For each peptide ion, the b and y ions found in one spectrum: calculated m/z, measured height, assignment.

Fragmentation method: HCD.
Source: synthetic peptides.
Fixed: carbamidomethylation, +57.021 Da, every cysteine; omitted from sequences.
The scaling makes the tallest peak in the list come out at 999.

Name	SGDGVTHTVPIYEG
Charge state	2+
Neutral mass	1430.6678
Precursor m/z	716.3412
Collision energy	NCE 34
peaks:
145.061=48 "b2"
205.082=227 "y2"
260.088=41 "b3"
317.109=41 "b4"
368.145=333 "y3"
416.178=34 "b5"
427.704=44 "b9++"
476.230=210 "b10++"
517.225=38 "b6"
532.772=16 "b11++"
578.282=199 "y5"
654.284=233 "b7"
755.332=564 "b8"
854.400=999 "b9"
951.453=170 "b10"
1064.537=685 "b11"
1227.600=100 "b12"
END

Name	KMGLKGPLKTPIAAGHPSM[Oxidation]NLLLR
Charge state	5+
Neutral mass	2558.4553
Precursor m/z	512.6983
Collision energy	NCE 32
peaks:
175.119=424 "y1"
201.147=24 "y3++"
257.689=23 "y4++"
260.143=34 "b2"
288.203=533 "y2"
308.186=14 "b6++"
317.164=13 "b3"
352.220=26 "b10+++"
356.712=13 "b7++"
366.203=10 "y9+++"
384.570=243 "b11+++"
401.287=999 "y3"
422.265=72 "b12+++"
430.248=108 "b4"
445.944=15 "b13+++"
477.302=163 "b9++"
480.271=337 "y8++"
502.613=104 "y14+++"
514.371=101 "y4"
527.826=262 "b10++"
534.317=38 "b16+++"
536.296=18 "y15+++"
548.800=70 "y9++"
558.343=130 "b5"
576.352=87 "b11++"
577.311=86 "y10++"
595.678=24 "b18+++"
612.830=238 "y11++"
615.365=28 "b6"
628.414=113 "y5"
632.894=33 "b12++"
644.690=71 "b19+++"
648.348=709 "y12++"
668.047=60 "y19+++"
682.704=143 "b20+++"
704.890=78 "y13++"
732.442=44 "b15++"
753.417=99 "y14++"
775.449=34 "y6"
800.971=47 "b16++"
803.940=33 "y15++"
825.502=80 "b8"
862.482=56 "y7"
953.596=22 "b9"
959.534=289 "y8"
1054.644=14 "b10"
END

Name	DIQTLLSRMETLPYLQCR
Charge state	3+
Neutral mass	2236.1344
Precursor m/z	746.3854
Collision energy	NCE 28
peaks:
175.119=128 "y1"
229.118=54 "b2"
357.177=53 "b3"
418.708=497 "y6++"
458.225=62 "b4"
463.208=35 "y3"
571.309=41 "b5"
576.292=57 "y4"
594.308=42 "b10++"
644.832=36 "b11++"
701.374=53 "b12++"
739.356=38 "y5"
777.382=149 "y12++"
831.432=50 "b14++"
833.924=312 "y13++"
836.408=999 "y6"
890.466=221 "y14++"
940.990=340 "y15++"
1005.019=225 "y16++"
1050.540=43 "y8"
1288.657=110 "b11"
1401.741=135 "b12"
END

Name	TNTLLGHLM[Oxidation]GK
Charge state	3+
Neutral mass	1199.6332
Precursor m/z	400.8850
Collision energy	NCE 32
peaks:
147.113=251 "y1"
204.134=371 "y2"
216.098=709 "b2"
301.160=394 "y5++"
317.146=97 "b3"
329.671=648 "y6++"
351.170=498 "y3"
386.213=667 "y7++"
442.755=154 "y8++"
464.254=550 "y4"
493.279=86 "y9++"
550.300=33 "y10++"
601.313=244 "y5"
658.334=999 "y6"
771.418=719 "y7"
884.502=94 "y8"
END

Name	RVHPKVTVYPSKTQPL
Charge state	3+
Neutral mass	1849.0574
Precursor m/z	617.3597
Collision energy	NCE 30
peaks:
132.102=250 "y1"
229.155=999 "y2"
309.695=363 "b5++"
359.230=334 "b6++"
385.724=260 "y7++"
393.236=974 "b3"
409.753=342 "b7++"
458.261=188 "y4"
459.288=450 "b8++"
467.256=102 "y8++"
540.819=704 "b9++"
567.314=320 "y10++"
618.383=154 "b5"
717.452=210 "b6"
729.422=176 "y13++"
770.441=980 "y7"
811.462=550 "b14++"
933.504=514 "y8"
1080.631=142 "b9"
END

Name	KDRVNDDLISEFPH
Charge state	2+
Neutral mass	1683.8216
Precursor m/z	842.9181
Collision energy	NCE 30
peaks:
156.077=265 "y1"
253.130=999 "y2"
400.198=92 "y3"
422.201=13 "b7++"
478.743=32 "b8++"
499.299=7 "b4"
529.241=20 "y4"
535.285=31 "b9++"
578.801=28 "b10++"
613.342=11 "b5"
616.273=87 "y5"
643.323=94 "b11++"
716.857=69 "b12++"
721.357=69 "y12++"
728.369=112 "b6"
729.357=33 "y6"
765.383=54 "b13++"
778.871=15 "y13++"
842.441=73 "y7"
956.480=37 "b8"
957.468=47 "y8"
1069.564=77 "b9"
1072.495=4 "y9"
1156.596=20 "b10"
1285.638=140 "b11"
1432.707=141 "b12"
END

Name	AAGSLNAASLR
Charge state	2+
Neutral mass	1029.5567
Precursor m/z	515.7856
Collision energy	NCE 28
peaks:
143.081=323 "b2"
175.119=65 "y1"
200.103=126 "b3"
287.135=150 "b4"
288.203=41 "y2"
316.180=11 "y6++"
372.722=64 "y7++"
375.235=221 "y3"
400.219=50 "b5"
416.238=30 "y8++"
444.749=69 "y9++"
446.272=450 "y4"
480.267=79 "y10++"
514.262=44 "b6"
517.309=432 "y5"
585.299=34 "b7"
631.352=999 "y6"
656.336=13 "b8"
744.436=401 "y7"
831.468=197 "y8"
888.490=737 "y9"
959.527=32 "y10"
END